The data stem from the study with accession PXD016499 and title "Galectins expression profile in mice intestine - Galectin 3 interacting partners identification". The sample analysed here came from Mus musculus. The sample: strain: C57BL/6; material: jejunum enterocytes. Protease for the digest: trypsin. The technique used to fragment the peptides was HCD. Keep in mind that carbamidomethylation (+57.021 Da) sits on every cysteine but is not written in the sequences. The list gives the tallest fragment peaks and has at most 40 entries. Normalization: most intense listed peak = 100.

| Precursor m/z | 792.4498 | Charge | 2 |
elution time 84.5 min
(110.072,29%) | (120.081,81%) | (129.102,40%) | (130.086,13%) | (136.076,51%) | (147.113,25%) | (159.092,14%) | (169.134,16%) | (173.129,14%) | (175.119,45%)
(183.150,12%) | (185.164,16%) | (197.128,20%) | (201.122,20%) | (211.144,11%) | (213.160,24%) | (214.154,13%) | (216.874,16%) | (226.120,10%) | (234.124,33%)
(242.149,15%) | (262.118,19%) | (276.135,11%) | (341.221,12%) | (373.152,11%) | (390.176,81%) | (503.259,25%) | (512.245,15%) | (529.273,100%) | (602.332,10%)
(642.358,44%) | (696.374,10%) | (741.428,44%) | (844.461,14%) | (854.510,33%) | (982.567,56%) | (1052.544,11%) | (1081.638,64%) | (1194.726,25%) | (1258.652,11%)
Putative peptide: NFQIVQLVIPQER (99%)
Modified residues: none
Molecular formula: C72H118N20O20
Backbone bonds with an ion: 9 of 12
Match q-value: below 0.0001
Protein's organism: Mus musculus
Residues the ladder does not order: N1-F2, P10-E12
Ions assigned: y1 at 175.119 | y4 at 529.273 | y5 at 642.358 | y6 at 741.428 | y7 at 854.510 | y8 at 982.567 | y9 at 1081.638 | y10 at 1194.726 | b2 at 262.118 | b3 at 390.176 | b4 at 503.259 | b5 at 602.332 | y4-NH3 at 512.245 | b3-NH3 at 373.152 | a2 at 234.124 | internal-IP-CO at 183.150 | internal-IV-CO at 185.164 | internal-IP at 211.144 | internal-IV at 213.160 | internal-QI-CO at 214.154 | internal-PQ at 226.120 | internal-QI at 242.149 | internal-FQ at 276.135 | internal-QIV at 341.221 | Imm-F at 120.081